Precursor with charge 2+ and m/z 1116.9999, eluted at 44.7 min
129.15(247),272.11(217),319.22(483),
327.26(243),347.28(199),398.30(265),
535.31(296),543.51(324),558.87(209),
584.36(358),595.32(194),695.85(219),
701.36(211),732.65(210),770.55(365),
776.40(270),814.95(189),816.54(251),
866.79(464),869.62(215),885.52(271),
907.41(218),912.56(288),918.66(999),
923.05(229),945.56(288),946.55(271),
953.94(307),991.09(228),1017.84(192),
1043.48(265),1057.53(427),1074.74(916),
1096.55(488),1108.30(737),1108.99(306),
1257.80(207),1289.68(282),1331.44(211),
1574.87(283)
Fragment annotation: 319.22 [y3], 535.31 [y5], 1096.55 [y10], 732.65 [y13^2], 918.66 [y16^2], 953.94 [y17^2], 1017.84 [y18^2], 327.26 [b3], 398.30 [b4], 584.36 [b5], 770.55 [b7], 816.54 [y15-H2O^2], 1108.30 [p-H2O^2]
Top hit: VVQAWGEETHFGNQDTDGSR (prob. 90%)
PTMs: none
Molecular formula: C94H137N29O35
Calculated monoisotopic mass: 2231.9832 Da
Error: +0.9 ppm
Share of listed intensity explained: 40%

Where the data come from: The sample derives from Methylorubrum extorquens PA1. The peptides come from proteins digested with trypsin. Peptides were fragmented with HCD and the spectra were recorded on Orbitrap Fusion. Fragments were measured at unit resolution, so match them within 0.5 m/z.